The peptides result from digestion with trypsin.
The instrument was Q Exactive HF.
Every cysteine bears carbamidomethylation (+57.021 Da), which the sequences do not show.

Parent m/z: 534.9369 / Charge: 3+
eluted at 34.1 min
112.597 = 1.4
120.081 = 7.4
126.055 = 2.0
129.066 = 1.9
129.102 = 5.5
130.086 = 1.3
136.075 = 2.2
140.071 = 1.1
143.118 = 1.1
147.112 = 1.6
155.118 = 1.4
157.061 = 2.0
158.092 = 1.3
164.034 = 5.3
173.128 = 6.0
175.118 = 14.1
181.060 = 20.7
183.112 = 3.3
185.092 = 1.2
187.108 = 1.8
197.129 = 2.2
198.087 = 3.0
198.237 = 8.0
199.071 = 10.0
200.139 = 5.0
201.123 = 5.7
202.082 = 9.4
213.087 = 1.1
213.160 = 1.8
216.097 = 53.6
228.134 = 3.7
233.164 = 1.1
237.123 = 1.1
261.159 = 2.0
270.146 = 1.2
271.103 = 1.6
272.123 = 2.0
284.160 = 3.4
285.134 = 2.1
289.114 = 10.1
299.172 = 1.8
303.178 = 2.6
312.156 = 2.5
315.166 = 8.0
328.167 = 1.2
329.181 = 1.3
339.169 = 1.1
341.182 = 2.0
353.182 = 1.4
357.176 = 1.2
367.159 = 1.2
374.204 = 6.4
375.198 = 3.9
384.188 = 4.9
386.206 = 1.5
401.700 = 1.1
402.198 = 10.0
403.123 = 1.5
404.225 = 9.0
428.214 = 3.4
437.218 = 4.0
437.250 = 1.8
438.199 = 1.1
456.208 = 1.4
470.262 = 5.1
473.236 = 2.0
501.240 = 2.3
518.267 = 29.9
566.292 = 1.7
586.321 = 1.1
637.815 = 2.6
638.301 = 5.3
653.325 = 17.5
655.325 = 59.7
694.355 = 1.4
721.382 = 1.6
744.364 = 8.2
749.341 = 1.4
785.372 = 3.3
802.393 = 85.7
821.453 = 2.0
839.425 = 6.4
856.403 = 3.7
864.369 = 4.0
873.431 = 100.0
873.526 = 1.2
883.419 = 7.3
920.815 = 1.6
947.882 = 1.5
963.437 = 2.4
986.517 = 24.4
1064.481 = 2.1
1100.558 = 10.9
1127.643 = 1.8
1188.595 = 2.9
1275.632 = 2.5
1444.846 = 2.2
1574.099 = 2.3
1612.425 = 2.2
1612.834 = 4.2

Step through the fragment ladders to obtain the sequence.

The precursor m/z of 534.9369 at charge 3+ translates to a neutral mass of 1601.789 Da.

From the C-terminus, the y series, with water plus one proton (19.018) as its origin:
y1 175.118: +156.100 = R
y2 303.178: +128.060 = Q
y3 404.225: +101.047 = T
y4 518.267: +114.042 = N
y5 655.325: +137.058 = H
y6 802.393: +147.068 = F
y7 873.431: +71.038 = A
y8 986.517: +113.086 = L/I
y9 1100.558: +114.041 = N
Interval from the last y ion to the full peptide (MH+): 502.24 = a gap that this step does not resolve

The b-ion series, read from the N-terminus, with a start of 1.007 (one proton):
b2 216.097: +215.090 = a mass that would fit N + T, or Q + S
b3 329.181: +113.084 = L/I

Joining the ladders at b 329.181 and y 1100.558: 174.06 = a mass that would fit S + S

These steps get as far as <215.090>L<174.06>NLAFHNTQR, leaving the gaps open. L is written for L/I.

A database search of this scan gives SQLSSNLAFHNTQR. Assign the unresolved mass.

215.090 Da is SQ, whose residues add up to 215.091.
174.06 Da is SS, whose residues add up to 174.064.
Calculated mass 1601.791 Da; observed 1601.789 Da.

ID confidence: confident
Peak labels: y1 175.118, y2 303.178, y3 404.225, y4 518.267, y5 655.325, y5++ 328.167, y6 802.393, y6++ 401.700, y7 873.431, y7++ 437.218, y8 986.517, y9 1100.558, y11++ 637.815, y12++ 694.355, b2 216.097, b3 329.181, y1-NH3 158.092, y4-NH3 501.240, y5-NH3 638.301, y6-NH3 785.372, y7-NH3 856.403, y7-H2O++ 428.214, b2-H2O 198.087, b2-NH3 199.071, b3-NH3 312.156, int LS-CO 173.128, int LS-H2O 183.112, int NL-CO 200.139, int LS 201.123, int SN 202.082, int NL 228.134, int SSN-H2O 271.103, int FH 285.134, int SSN 289.114, int NLA 299.172, int SNL 315.166, int LSSN 402.198, immonium F 120.081